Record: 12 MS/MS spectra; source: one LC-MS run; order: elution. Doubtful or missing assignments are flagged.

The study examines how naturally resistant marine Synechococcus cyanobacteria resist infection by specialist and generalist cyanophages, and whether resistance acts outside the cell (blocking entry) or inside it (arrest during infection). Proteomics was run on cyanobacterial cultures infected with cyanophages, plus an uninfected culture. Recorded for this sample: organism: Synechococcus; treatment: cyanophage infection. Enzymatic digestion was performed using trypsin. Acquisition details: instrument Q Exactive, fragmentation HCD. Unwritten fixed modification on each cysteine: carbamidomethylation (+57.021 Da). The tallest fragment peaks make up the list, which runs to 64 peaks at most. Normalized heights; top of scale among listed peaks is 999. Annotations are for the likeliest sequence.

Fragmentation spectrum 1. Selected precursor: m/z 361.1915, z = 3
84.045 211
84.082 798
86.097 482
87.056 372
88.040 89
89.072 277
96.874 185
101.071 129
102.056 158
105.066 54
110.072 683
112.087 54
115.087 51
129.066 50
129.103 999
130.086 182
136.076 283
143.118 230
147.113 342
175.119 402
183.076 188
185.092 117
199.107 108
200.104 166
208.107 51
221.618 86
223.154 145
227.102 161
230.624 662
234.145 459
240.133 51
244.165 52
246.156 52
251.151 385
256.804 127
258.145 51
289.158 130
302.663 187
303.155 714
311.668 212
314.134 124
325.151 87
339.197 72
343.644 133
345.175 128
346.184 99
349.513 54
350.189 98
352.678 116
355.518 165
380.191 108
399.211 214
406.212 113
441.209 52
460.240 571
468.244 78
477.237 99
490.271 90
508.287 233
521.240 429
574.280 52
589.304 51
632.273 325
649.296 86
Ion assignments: 129.103 y1-H2O+, 84.082 imm. K-NH3, 303.155 b5-NH3++, 110.072 imm. H, 230.624 y4++, 460.240 y4+, 86.097 imm. L/I, 234.145 y2+, 251.151 b2+, 87.056 imm. N, 147.113 y1+, 508.287 b4+, 311.668 b5++, 84.045 imm. E-H2O, 302.663 b5-H2O++, 130.086 y1-NH3+, 355.518 p-NH3+++, 227.102 PE internal, 102.056 imm. E, 223.154 a2+, 345.175 y3-H2O+, 314.134 PES internal, 380.191 b3+, 199.107 PE-CO internal, 221.618 y4-H2O++, 574.280 y5+, 240.133 EK-H2O internal, 258.145 EK internal
Peptide matches:
* HLEKNPESK (highly likely)
Error: -3.4 ppm; Matched intensity: 64%

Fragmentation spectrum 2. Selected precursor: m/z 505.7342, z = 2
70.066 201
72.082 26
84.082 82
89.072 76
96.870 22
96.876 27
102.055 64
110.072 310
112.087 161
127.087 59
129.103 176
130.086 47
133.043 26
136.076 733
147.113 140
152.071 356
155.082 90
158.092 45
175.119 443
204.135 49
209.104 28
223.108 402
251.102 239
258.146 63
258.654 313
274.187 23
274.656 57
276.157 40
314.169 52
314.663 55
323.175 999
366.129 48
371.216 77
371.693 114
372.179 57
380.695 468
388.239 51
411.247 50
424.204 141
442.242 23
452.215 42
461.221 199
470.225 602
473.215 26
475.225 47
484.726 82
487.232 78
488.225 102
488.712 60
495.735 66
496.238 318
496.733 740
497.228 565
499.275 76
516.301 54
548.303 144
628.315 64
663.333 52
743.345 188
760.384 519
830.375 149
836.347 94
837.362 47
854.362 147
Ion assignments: 323.175 y5++, 496.733 p-H2O++, 136.076 imm. Y, 497.228 p-NH3++, 380.695 y6++, 175.119 y1+, 223.108 a2+, 258.654 y4++, 251.102 b2+, 743.345 y6-NH3+, 112.087 imm. R-NH3, 830.375 y7-NH3+, 424.204 y7++, 836.347 b7+, 371.216 y3-NH3+, 499.275 y4-NH3+, 628.315 y5-NH3+, 102.055 imm. E, 372.179 y6-NH3++, 314.663 y5-NH3++, 516.301 y4+, 314.169 y5-H2O++, 388.239 y3+, 366.129 b3+, 158.092 y1-NH3+
Peptide matches:
* YSDEQGRR (highly likely)
Error: -3.8 ppm; Matched intensity: 58%

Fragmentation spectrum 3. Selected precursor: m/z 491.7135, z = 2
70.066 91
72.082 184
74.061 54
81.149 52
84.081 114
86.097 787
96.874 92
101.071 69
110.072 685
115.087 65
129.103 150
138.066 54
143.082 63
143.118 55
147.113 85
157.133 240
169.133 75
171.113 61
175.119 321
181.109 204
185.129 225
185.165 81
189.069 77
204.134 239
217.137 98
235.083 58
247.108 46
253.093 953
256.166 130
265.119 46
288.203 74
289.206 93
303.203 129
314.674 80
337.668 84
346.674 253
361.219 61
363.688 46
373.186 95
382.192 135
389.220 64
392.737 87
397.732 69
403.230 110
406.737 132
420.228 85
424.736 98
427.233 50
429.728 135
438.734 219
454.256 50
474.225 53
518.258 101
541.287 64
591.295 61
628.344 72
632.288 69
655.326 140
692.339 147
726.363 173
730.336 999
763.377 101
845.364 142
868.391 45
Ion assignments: 730.336 y6+, 253.093 b2+, 110.072 imm. H, 175.119 y1+, 72.082 imm. V, 845.364 y7+, 403.230 y3+, 518.258 y4+, 70.066 imm. P, 235.083 b2-H2O+
Peptide matches:
* HDPDDVER (almost certain)
Error: -2.8 ppm; Matched intensity: 37%
Probably co-isolated: AALANSAAHR [z=2] - 143.082 b2+, 256.166 b3+, 454.256 y4+, 541.287 y5+, 655.326 y6+, 726.363 y7+

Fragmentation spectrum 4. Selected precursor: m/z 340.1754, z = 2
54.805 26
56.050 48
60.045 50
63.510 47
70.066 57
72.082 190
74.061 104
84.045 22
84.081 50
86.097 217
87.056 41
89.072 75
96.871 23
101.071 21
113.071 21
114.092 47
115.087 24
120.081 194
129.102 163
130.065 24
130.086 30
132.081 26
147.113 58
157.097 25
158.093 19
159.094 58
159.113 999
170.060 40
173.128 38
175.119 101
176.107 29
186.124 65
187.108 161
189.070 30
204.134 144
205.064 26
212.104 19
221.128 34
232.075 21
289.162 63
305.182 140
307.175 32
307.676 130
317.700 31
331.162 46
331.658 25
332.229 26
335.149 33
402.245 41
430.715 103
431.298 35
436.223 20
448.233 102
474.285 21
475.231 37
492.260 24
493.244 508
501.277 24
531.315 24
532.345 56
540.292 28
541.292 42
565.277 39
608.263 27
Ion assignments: 159.113 a2+, 493.244 y5+, 72.082 imm. V, 129.102 y1-H2O+, 187.108 b2+, 204.134 y2+, 305.182 y3+, 74.061 imm. T, 186.124 y2-H2O+, 147.113 y1+, 60.045 a1+, 84.081 imm. K-NH3, 475.231 y5-H2O+, 130.086 y1-NH3+, 189.070 GM internal, 157.097 VG internal, 436.223 y4+
Peptide matches:
* SVGMTGK (almost certain)
Error: -1.2 ppm; Matched intensity: 55%

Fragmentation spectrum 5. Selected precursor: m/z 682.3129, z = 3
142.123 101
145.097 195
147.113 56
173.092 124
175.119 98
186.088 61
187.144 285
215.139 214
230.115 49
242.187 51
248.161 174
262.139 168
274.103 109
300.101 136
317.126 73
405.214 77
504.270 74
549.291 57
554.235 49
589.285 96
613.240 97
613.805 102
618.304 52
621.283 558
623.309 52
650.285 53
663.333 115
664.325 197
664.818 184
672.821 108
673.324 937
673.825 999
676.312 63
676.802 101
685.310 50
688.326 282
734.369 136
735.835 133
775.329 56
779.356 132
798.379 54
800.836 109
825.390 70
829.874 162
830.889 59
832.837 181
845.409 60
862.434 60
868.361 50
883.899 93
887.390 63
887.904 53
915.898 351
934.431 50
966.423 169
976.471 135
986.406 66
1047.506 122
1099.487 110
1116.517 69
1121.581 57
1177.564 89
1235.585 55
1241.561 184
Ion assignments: 621.283 y11++, 915.898 y17++, 187.144 a2+, 688.326 y6+, 215.139 b2+, 1241.561 y11+, 966.423 y18++, 829.874 y15++, 735.835 y13++, 779.356 y14++, 274.103 TGD internal, 676.802 y12-NH3++, 175.119 y1+, 589.285 y11-CH4SO++, 883.899 y17-CH4SO++, 1177.564 y11-CH4SO+, 405.214 y3+, 825.390 y7+, 887.390 y16++, 676.312 b7+, 934.431 y18-CH4SO++, 685.310 y12++, 554.235 PM(ox)ATH internal
Peptide matches:
* ITGDTSTQPM(ox)ATHPGETER (almost certain)
Error: +0.1 ppm; Matched intensity: 38%

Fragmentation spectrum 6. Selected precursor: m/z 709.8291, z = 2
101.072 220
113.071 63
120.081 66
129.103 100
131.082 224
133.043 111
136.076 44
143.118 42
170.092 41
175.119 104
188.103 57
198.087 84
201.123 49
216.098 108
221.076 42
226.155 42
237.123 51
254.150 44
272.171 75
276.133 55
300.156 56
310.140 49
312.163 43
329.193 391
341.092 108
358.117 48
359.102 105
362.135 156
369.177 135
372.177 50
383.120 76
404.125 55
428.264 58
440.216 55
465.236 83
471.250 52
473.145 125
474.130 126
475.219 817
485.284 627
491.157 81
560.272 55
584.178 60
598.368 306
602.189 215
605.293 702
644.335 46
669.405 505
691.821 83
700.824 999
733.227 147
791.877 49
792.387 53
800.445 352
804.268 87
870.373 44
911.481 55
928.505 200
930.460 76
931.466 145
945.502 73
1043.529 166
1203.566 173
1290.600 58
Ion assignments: 700.824 p-H2O++, 485.284 y5+, 669.405 y7+, 329.193 y3+, 800.445 y8+, 598.368 y6+, 101.072 a1+, 602.189 b5-NH3+, 928.505 y9+, 1203.566 y11+, 1043.529 y10+, 733.227 b6-NH3+, 474.130 b4-NH3+, 473.145 b4-H2O+, 133.043 imm. C(cam), 216.098 b2+, 359.102 b3-NH3+, 175.119 y1+, 804.268 b7-NH3+, 198.087 b2-H2O+, 491.157 b4+, 272.171 y2+, 428.264 y4+, 1290.600 y12+, 188.103 a2+, 911.481 y9-NH3+, 404.125 CDQ internal, 358.117 b3-H2O+, 254.150 VGP internal
Peptide matches:
* QSCDQMAIGVGPR (almost certain)
Error: -0.4 ppm; Matched intensity: 59%

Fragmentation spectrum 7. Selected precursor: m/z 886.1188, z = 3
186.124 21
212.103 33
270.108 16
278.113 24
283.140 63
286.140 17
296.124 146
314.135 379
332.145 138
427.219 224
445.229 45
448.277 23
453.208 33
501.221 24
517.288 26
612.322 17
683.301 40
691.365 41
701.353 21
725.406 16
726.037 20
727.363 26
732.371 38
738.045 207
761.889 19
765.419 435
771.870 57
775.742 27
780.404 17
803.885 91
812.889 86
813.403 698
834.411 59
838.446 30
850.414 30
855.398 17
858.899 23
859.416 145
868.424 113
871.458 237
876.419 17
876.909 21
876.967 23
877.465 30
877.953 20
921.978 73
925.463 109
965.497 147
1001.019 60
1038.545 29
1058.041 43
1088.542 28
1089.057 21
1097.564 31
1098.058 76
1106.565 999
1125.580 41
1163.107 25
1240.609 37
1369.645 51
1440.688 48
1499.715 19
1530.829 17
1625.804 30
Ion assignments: 1106.565 y22++, 765.419 y15++, 314.135 b3-H2O+, 871.458 y17++, 427.219 b4-H2O+, 965.497 y19++, 332.145 b3+, 1098.058 y22-NH3++, 921.978 y18++, 283.140 PNA internal, 1001.019 y20++, 445.229 b4+, 1058.041 y21++, 212.103 PN internal, 1097.564 y22-H2O++, 775.742 y23+++, 517.288 y10++, 727.363 b7+, 1163.107 y23++, 286.140 STP internal
Peptide matches:
* (ac)-TSTLPNASTPDPASLQPSVRPGAHGR (highly likely)
Error: -0.7 ppm; Matched intensity: 54%

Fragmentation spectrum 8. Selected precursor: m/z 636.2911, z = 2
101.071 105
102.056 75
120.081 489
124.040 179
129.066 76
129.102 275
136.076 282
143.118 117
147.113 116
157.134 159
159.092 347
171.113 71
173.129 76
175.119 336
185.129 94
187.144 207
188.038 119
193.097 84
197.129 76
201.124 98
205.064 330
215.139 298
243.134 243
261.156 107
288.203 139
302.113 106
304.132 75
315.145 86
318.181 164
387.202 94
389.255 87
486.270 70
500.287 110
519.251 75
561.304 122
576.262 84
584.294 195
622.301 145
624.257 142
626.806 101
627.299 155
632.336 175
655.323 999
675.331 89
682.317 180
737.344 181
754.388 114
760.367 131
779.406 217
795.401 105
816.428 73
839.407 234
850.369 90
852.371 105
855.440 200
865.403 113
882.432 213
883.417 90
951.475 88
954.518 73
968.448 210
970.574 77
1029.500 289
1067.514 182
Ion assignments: 120.081 imm. F, 175.119 y1+, 205.064 b2+, 839.407 y7+, 968.448 y8+, 1067.514 y9+, 304.132 b3+, 102.056 imm. E
Peptide matches:
* GM(ox)VESAMEFVR (highly likely)
Error: -0.7 ppm; Matched intensity: 18%

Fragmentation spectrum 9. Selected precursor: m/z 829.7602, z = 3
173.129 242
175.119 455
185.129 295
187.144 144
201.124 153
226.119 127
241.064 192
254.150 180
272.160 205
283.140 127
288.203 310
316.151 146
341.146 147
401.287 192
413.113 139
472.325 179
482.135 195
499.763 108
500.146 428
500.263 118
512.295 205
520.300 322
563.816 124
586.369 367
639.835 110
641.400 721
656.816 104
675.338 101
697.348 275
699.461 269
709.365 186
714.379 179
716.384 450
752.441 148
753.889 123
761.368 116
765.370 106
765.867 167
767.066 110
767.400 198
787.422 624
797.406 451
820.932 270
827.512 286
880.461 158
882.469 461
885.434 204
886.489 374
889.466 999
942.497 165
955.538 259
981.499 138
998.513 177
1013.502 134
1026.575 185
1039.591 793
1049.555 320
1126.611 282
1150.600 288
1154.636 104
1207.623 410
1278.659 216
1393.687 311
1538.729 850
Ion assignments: 882.469 y8+, 175.119 y1+, 697.348 y6-NH3+, 767.400 y7-H2O+, 714.379 y6+, 767.066 y21+++
Peptide matches:
* STPGALALVHWQQTDPAPDDLVR (about even)

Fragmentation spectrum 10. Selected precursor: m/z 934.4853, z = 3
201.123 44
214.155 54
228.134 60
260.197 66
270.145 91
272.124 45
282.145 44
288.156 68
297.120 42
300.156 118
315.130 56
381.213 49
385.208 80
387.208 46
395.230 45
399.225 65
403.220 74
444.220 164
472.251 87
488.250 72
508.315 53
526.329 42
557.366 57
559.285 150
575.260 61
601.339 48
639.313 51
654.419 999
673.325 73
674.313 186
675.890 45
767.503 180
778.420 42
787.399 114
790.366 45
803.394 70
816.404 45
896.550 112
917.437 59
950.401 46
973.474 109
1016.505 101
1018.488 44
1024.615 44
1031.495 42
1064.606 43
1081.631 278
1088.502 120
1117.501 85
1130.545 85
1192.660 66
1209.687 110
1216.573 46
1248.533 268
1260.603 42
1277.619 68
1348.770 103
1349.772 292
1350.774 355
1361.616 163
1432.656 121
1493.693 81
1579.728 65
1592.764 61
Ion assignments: 654.419 y6+, 1081.631 y10+, 767.503 y7+, 300.156 b3+, 896.550 y8+, 1209.687 y11+, 1016.505 b10+, 1130.545 b11+, 1493.693 b14+, 803.394 b7+, 1277.619 b12+, 1192.660 y11-NH3+, 260.197 y2+, 399.225 b4+, 1592.764 b15+, 228.134 VQ internal, 917.437 b9+, 557.366 y5+, 315.130 EQG internal, 508.315 PPSIL internal, 381.213 b4-H2O+, 395.230 LPPS internal, 282.145 b3-H2O+, 1024.615 y9+, 201.123 SI internal, 1064.606 y10-NH3+, 297.120 EQG-H2O internal
Peptide matches:
* EGLVFEQGGVNFSEVQGQELPPSILK (almost certain)
Error: +2.0 ppm; Matched intensity: 46%

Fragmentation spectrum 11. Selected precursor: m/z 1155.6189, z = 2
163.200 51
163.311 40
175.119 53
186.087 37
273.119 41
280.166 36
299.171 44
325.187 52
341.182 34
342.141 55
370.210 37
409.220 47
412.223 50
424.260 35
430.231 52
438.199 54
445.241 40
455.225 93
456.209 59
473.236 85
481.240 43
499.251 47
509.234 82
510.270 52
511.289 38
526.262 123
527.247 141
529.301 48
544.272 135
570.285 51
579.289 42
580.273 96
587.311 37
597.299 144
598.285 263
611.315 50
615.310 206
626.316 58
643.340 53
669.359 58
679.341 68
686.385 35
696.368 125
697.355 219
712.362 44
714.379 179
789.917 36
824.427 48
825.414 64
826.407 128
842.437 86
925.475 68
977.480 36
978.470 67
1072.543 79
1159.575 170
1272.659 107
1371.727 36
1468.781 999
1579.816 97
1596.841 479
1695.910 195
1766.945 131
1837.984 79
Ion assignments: 1468.781 y13+, 1596.841 y14+, 598.285 b7-NH3+, 697.355 b8-NH3+, 615.310 b7+, 1695.910 y15+, 714.379 b8+, 1159.575 y10+, 597.299 b7-H2O+, 527.247 b6-NH3+, 544.272 b6+, 1766.945 y16+, 826.407 y7+, 696.368 b8-H2O+, 526.262 b6-H2O+, 1272.659 y11+, 1579.816 y14-NH3+, 455.225 b5-H2O+, 842.437 b9+, 473.236 b5+, 1837.984 y17+, 1072.543 y9+, 925.475 y8+, 825.414 b9-NH3+, 456.209 b5-NH3+, 342.141 b4-H2O+, 175.119 y1+, 510.270 y4+, 325.187 VQP internal, 611.315 y5+, 824.427 b9-H2O+, 409.220 y3+, 299.171 AVQ internal, 712.362 y6+, 273.119 b3+, 445.241 a5+, 370.210 AAVQ internal, 186.087 b2+, 587.311 a7+, 1371.727 y12+, 789.917 y14-H2O++, 686.385 a8+
Peptide matches:
* ANSSLAAVQPVLSFVNTTTSFR (highly likely)
Error: +9.4 ppm; Matched intensity: 82%

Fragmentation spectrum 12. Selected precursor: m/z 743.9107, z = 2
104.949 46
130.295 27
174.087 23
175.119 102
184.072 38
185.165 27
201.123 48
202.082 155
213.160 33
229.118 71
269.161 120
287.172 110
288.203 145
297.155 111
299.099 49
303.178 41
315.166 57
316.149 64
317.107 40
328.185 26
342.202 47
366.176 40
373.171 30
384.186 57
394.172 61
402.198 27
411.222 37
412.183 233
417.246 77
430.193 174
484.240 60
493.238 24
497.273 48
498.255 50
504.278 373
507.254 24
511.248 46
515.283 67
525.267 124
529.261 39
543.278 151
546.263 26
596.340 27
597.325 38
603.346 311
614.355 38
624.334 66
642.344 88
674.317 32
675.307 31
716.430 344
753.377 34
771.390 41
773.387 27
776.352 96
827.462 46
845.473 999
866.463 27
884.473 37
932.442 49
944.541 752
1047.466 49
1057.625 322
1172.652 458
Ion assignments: 845.473 y7+, 944.541 y8+, 1172.652 y10+, 504.278 y4+, 716.430 y6+, 1057.625 y9+, 603.346 y5+, 412.183 b5-H2O+, 430.193 b5+, 202.082 b3+, 543.278 b6+, 288.203 y2+, 525.267 b6-H2O+, 297.155 b4-H2O+, 287.172 a4+, 175.119 y1+, 642.344 b7+, 417.246 y3+, 229.118 LD internal, 515.283 a6+, 624.334 b7-H2O+, 316.149 SLD internal, 315.166 b4+, 201.123 SL internal, 342.202 LDL internal, 827.462 y7-H2O+, 771.390 b8+, 614.355 a7+, 184.072 b3-H2O+, 884.473 b9+, 753.377 b8-H2O+, 213.160 LV internal, 373.171 GSLD internal, 866.463 b9-H2O+, 402.198 a5+, 185.165 LV-CO internal, 328.185 DLV internal, 174.087 a3+
Peptide matches:
* GGSLDLVELVSELR (almost certain)
Error: +2.0 ppm; Matched intensity: 83%